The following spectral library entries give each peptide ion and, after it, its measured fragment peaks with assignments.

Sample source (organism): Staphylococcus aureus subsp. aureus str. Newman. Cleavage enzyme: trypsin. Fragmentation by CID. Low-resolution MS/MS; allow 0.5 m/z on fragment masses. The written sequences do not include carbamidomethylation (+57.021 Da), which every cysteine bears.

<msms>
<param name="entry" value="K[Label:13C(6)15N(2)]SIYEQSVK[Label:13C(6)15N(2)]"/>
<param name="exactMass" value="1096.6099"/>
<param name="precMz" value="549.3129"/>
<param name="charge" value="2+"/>
<peakList>
  <ion mz="300.12" intensity="4"/>
  <ion mz="321.31" intensity="4"/>
  <ion mz="399.26" intensity="5"/>
  <ion mz="469.44" intensity="5" annotation="y4"/>
  <ion mz="480.58" intensity="3"/>
  <ion mz="482.86" intensity="4"/>
  <ion mz="491.43" intensity="4"/>
  <ion mz="496.63" intensity="5"/>
  <ion mz="503.32" intensity="3"/>
  <ion mz="504.30" intensity="4"/>
  <ion mz="505.34" intensity="7"/>
  <ion mz="511.10" intensity="5"/>
  <ion mz="513.28" intensity="7"/>
  <ion mz="514.32" intensity="5"/>
  <ion mz="517.50" intensity="4"/>
  <ion mz="518.54" intensity="7"/>
  <ion mz="519.26" intensity="5"/>
  <ion mz="520.33" intensity="5"/>
  <ion mz="521.30" intensity="5"/>
  <ion mz="522.48" intensity="7"/>
  <ion mz="524.55" intensity="5"/>
  <ion mz="525.61" intensity="4"/>
  <ion mz="526.63" intensity="5"/>
  <ion mz="527.52" intensity="17"/>
  <ion mz="528.43" intensity="4"/>
  <ion mz="531.20" intensity="41"/>
  <ion mz="532.15" intensity="21"/>
  <ion mz="534.06" intensity="7"/>
  <ion mz="534.73" intensity="4"/>
  <ion mz="537.28" intensity="31"/>
  <ion mz="538.11" intensity="8"/>
  <ion mz="538.75" intensity="6"/>
  <ion mz="540.11" intensity="100" annotation="precursor-H2O++"/>
  <ion mz="540.83" intensity="15"/>
  <ion mz="576.51" intensity="3"/>
  <ion mz="588.57" intensity="7"/>
  <ion mz="598.36" intensity="4" annotation="y5"/>
  <ion mz="615.13" intensity="7"/>
  <ion mz="623.98" intensity="44"/>
  <ion mz="624.81" intensity="19"/>
  <ion mz="625.74" intensity="5"/>
  <ion mz="627.14" intensity="4"/>
  <ion mz="666.40" intensity="5"/>
  <ion mz="673.53" intensity="8"/>
  <ion mz="674.35" intensity="4"/>
  <ion mz="709.07" intensity="8"/>
  <ion mz="710.03" intensity="3"/>
  <ion mz="722.85" intensity="4"/>
  <ion mz="730.50" intensity="17"/>
  <ion mz="731.40" intensity="4"/>
  <ion mz="749.60" intensity="5"/>
  <ion mz="757.60" intensity="4"/>
  <ion mz="761.41" intensity="12" annotation="y6"/>
  <ion mz="765.78" intensity="3"/>
  <ion mz="766.55" intensity="7"/>
  <ion mz="771.58" intensity="3"/>
  <ion mz="793.08" intensity="4"/>
  <ion mz="847.58" intensity="5"/>
  <ion mz="870.46" intensity="4"/>
  <ion mz="874.49" intensity="12" annotation="y7"/>
  <ion mz="943.39" intensity="10" annotation="b8"/>
  <ion mz="960.66" intensity="4"/>
  <ion mz="961.56" intensity="36" annotation="y8"/>
  <ion mz="962.57" intensity="4" annotation="y8 13C"/>
</peakList>
</msms>
Chance of being right: 0.99